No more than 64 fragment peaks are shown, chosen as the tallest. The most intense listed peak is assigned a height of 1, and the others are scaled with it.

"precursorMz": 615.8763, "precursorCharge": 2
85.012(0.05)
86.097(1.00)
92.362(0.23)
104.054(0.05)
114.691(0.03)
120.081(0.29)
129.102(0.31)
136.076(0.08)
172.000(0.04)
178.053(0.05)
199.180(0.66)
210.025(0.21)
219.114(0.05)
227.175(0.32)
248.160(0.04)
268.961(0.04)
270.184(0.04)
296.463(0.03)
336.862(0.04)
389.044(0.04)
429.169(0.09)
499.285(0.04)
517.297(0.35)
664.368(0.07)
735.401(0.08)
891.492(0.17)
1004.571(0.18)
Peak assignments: {"L/I immonium": 86.097, "F immonium": 120.081, "y1-H2O": 129.102, "a2": 199.180, "int AF": 219.114, "b2": 227.175, "y2": 248.160, "y5-H2O": 499.285, "y5": 517.297, "y6": 664.368, "y7": 735.401, "y9": 891.492, "y10": 1004.571}
Best candidate: IIIGVAFPTATK (confidence 99%)
Modifications: none | Calculated monoisotopic mass: 1229.7384 Da | Precursor mass error: -0.3 ppm | Backbone bonds with an ion: 6 of 11 | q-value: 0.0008 | Residues whose order the peaks leave open: G4-V5, P8-A10, T11-K12

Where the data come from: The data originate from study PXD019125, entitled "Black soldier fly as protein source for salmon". The sample is from Salmo salar. Conditions of this sample: material: skin mucus; time: 7 weeks of feeding. The digesting enzyme was trypsin. Spectra from Q Exactive, fragmentation method HCD.